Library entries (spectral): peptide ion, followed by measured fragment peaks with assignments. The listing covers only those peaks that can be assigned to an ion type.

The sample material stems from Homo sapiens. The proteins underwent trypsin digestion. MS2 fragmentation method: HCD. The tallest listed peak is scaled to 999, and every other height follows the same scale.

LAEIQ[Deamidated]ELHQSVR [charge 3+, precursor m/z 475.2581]
110.072	217 immonium H
157.135	981 a2
173.093	142 int. AE-CO
175.120	534 y1
185.130	823 b2
201.088	353 int. AE
215.140	572 int. EI-CO
225.125	150 int. EI-H2O
243.135	266 int. EI
259.095	188 int. Q[Deamidated]E
313.674	254 y5(2+)
314.174	291 b3
361.219	310 y3
370.216	238 y6(2+)
434.739	160 y7(2+)
489.281	675 y4
490.253	451 y8-H2O(2+)
499.261	399 y8(2+)
555.804	587 y9(2+)
611.320	545 y10-H2O(2+)
620.325	506 y10(2+)
626.341	999 y5
655.845	559 y11(2+)
739.426	580 y6
868.467	557 y7
997.516	594 y8
Match confidence: near certain, 99%

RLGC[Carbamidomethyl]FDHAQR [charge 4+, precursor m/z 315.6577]
110.072	512 immonium H
112.087	213 immonium R-NH3
120.081	863 immonium F
133.043	313 immonium C(cam)
157.109	227 y1-H2O
175.119	405 y1
209.104	85 int. HA
225.099	123 int. DH-CO
242.198	354 a2
253.093	264 int. DH
256.141	185 y4(2+)
270.193	768 b2
286.151	75 y2-NH3
299.219	156 a3
303.178	265 y2
313.654	111 y5(2+)
327.214	631 b3
374.215	999 y3
387.188	75 y6(2+)
400.161	81 int. FDH
459.250	118 a4
487.245	108 b4
511.274	608 y4
626.301	333 y5
Match confidence: near certain, 99%

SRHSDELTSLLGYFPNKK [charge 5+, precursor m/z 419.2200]
120.081	917 immonium F
129.103	249 y1-H2O
130.087	68 y1-NH3
136.076	999 immonium Y
147.113	81 y1
171.113	40 int. LG
193.098	535 int. GY-CO
212.103	183 int. PN
221.092	216 int. GY
243.145	41 int. NK
275.208	83 y2
334.177	69 int. LGY
340.197	265 int. PNK
368.162	51 int. GYF
389.250	160 y3
486.304	971 y4
583.261	247 b5
633.372	572 y5
712.302	626 b6
796.434	147 y6
825.387	243 b7
853.457	357 y7
995.457	70 b9-H2O
Match confidence: very likely, 90%